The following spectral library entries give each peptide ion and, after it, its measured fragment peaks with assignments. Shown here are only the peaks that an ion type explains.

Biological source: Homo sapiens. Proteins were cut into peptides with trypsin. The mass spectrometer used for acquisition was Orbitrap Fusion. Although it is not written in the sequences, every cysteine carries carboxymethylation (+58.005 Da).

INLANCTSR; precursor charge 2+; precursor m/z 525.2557
936.43 43 y_8
919.40 11 y_8-NH3
822.38 98 y_7
709.30 100 y_6
638.26 65 y_5
621.23 7 y_5-NH3
363.20 6 y_3
341.22 13 b_3
299.17 4 int NLA
262.15 4 y_2
228.13 71 b_2
211.11 15 b_2-NH3
200.14 18 a_2
175.12 9 y_1
158.09 3 y_1-NH3
Chance of being right: 99%